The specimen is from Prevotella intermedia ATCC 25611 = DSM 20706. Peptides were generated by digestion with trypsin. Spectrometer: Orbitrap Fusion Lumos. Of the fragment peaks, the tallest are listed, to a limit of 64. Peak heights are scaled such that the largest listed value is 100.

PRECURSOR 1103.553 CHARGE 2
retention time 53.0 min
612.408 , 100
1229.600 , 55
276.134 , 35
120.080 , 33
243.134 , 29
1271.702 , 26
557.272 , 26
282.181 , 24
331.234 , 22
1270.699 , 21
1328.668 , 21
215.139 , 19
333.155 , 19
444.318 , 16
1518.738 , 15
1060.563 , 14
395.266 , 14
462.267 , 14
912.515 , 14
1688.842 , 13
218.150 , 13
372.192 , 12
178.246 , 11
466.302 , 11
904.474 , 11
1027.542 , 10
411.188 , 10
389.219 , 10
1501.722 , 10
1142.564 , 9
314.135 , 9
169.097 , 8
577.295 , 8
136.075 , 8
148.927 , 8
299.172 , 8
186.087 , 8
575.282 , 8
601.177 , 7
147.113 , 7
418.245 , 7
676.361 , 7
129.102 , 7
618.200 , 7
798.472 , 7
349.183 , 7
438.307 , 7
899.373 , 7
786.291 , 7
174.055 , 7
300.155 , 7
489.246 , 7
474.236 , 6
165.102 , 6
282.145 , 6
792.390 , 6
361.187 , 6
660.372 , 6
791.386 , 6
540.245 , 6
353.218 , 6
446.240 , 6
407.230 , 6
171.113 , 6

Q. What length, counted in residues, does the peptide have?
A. It has 20 residues.

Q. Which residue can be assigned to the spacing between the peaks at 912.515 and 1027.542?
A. With a residue mass of 115.027, aspartate (D) matches the gap of 115.027.

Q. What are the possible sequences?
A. {"ELFQGLW[+3.9949]VSDDNGEPALLAK": "90%"}

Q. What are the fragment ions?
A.
y1 147.11
y2 218.15
y3 331.23
y4 444.32
y6 612.41
y8 798.47
y9 912.52
y10 1027.54
y11 1142.56
y12 1229.60
y13 1328.67
y14 1518.74
y16 1688.84
b2 243.13
b5 575.28
y1-H2O 129.10
y14-NH3 1501.72
b3-H2O 372.19
b5-H2O 557.27
a2 215.14
int PA 169.10
int GL 171.11
int QG 186.09
int FQ 276.13
int PAL 282.18
int QGL 299.17
int FQG 333.16
int GLW[+3.9949] 361.19
int LFQ 389.22
int PALL 395.27
int LFQG 446.24
int PALLA 466.30
int QGLW[+3.9949] 489.25
imm(F) 120.08